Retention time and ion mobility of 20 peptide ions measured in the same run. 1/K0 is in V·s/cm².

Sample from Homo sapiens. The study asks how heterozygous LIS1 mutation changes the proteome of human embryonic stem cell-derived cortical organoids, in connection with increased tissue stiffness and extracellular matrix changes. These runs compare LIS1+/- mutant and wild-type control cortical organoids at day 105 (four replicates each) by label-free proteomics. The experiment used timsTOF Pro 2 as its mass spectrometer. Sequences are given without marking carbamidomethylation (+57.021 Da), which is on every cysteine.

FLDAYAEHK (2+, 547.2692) RT 22.7 min; 1/K0 = 0.869
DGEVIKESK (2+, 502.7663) RT 4.3 min; 1/K0 = 0.831
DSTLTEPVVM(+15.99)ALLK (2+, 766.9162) RT 71.0 min; 1/K0 = 0.976
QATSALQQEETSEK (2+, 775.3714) RT 14.9 min; 1/K0 = 0.964
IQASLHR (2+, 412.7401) RT 7.4 min; 1/K0 = 0.739
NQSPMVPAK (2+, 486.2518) RT 11.6 min; 1/K0 = 0.778
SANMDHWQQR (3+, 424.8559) RT 10.7 min; 1/K0 = 0.685
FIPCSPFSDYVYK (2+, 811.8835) RT 62.7 min; 1/K0 = 0.995
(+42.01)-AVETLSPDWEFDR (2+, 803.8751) RT 74.7 min; 1/K0 = 0.993
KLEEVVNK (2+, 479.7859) RT 8.3 min; 1/K0 = 0.791
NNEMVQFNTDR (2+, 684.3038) RT 30.3 min; 1/K0 = 0.925
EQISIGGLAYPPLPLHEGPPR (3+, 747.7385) RT 68.0 min; 1/K0 = 0.861
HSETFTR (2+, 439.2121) RT 3.6 min; 1/K0 = 0.789
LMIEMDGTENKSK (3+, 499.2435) RT 27.7 min; 1/K0 = 0.776
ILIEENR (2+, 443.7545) RT 20.6 min; 1/K0 = 0.764
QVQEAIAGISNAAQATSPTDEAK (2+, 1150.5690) RT 48.1 min; 1/K0 = 1.216
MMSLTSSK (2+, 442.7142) RT 17.7 min; 1/K0 = 0.770
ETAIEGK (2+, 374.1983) RT 2.8 min; 1/K0 = 0.708
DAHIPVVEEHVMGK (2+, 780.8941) RT 36.5 min; 1/K0 = 1.003
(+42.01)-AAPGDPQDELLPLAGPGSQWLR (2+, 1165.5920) RT 93.1 min; 1/K0 = 1.234